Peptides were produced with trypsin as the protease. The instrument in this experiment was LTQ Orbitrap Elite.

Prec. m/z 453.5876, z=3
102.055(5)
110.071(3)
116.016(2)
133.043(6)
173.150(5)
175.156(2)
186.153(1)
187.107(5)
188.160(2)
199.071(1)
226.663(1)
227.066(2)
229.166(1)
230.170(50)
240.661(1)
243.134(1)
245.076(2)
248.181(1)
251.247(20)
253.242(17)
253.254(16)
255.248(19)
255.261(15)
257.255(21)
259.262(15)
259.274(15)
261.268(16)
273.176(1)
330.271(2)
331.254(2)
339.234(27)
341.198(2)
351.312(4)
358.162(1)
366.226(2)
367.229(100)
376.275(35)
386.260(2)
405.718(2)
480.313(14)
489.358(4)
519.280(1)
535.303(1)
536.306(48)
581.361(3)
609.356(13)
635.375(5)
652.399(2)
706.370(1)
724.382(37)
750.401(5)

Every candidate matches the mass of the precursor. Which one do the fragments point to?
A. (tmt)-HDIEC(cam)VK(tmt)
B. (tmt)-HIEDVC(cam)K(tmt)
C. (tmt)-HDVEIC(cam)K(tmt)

B ((tmt)-HIEDVC(cam)K(tmt)). b and y ions matched in the spectrum: 4 for A, 9 for B and 3 for C.

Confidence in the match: almost certain, 99%
Labelled peaks:
376.28,y1
536.31,y2
635.38,y3
750.40,y4
367.23,b1
480.31,b2
240.66,b2++
609.36,b3
724.38,b4
519.28,y2-NH3
706.37,b4-H2O
339.23,a1
581.36,a3
227.07,internal ED-H2O
243.13,internal IE
245.08,internal ED
358.16,internal IED
102.06,imm E
110.07,imm H
133.04,imm C(cam)
230.17,whole tag